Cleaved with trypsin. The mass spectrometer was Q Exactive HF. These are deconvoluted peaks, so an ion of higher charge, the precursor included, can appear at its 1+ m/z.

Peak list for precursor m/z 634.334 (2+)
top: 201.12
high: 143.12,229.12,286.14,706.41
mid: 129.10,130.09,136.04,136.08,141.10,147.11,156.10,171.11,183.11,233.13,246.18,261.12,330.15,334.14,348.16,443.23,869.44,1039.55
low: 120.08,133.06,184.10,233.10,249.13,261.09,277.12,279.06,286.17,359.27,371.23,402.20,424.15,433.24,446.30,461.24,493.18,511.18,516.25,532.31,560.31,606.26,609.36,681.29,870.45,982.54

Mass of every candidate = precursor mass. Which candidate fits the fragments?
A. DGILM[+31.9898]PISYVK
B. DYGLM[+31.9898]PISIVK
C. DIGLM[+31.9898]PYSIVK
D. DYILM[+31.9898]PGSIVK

Choice C, DIGLM[+31.9898]PYSIVK. The number of matched b and y ions is 7 for A, 4 for B, 10 for C and 4 for D.

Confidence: 90%
Fragment annotation:
y1+ +K 147.11
y2+ +V 246.18
y3+ +I 359.27
y4+ +S 446.30
y5+ +Y 609.36
y6+ +P 706.41
y7+ +M[+31.9898] 869.44
y9+ +GL 1039.55
b2+ +DI 229.12
b3+ +G 286.14
y1-H2O+ 129.10
y1-NH3+ 130.09
a2+ 201.12
internal IG-CO 143.12
internal IG 171.11
internal PY-CO 233.13
internal LM[+31.9898]-CO 249.13
internal PY 261.12
internal LM[+31.9898] 277.12
internal PYS-H2O 330.15
internal GLM[+31.9898] 334.14
internal PYS 348.16
internal M[+31.9898]PY 424.15
internal PYSI 461.24
internal M[+31.9898]PYS 511.18
internal PYSIV 560.31
imm. Y 136.08